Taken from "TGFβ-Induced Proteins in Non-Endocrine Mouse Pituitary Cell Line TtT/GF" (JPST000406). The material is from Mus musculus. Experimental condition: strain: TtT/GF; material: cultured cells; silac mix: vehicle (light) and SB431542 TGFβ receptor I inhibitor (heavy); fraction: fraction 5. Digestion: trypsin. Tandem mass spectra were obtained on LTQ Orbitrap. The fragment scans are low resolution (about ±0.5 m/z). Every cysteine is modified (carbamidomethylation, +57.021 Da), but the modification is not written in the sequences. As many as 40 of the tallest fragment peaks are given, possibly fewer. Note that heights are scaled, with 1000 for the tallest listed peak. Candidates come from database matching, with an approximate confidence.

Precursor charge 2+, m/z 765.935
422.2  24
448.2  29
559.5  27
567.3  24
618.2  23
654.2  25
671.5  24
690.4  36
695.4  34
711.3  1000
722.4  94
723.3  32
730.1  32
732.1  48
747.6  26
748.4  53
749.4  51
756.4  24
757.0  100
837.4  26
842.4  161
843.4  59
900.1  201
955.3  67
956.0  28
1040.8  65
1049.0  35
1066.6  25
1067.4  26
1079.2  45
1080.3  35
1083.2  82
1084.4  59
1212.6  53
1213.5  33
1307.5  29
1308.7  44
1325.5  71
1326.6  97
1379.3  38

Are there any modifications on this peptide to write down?
Yes, a heavy SILAC label on K2 and a heavy SILAC label on K13.

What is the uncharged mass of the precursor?
Multiplying (m/z − 1.00728) by 2 gives a neutral mass of 1529.855 Da.

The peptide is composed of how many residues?
13 residues.

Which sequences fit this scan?
AK(+6)LEQLFQDEVAK(+6) 0.99

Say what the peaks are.
842.4 y7+; 955.3 y8+; 1083.2 y9+; 1212.6 y10+; 1325.5 y11+; 448.2 b4+; 1079.2 b9+; 757.0 precursor-H2O++; 843.4 y7+ isotope; 1080.3 b9+ isotope; 1213.5 y10+ isotope

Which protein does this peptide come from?
Plectin (Plec, Q9QXS1), residues 2659 to 2671.

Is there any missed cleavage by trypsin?
None present.

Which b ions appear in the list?
b4 and b9.

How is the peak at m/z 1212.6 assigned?
Assignment for m/z 1212.6: y10+, i.e. the last 10 residues (EQLFQDEVAK), charge 1+.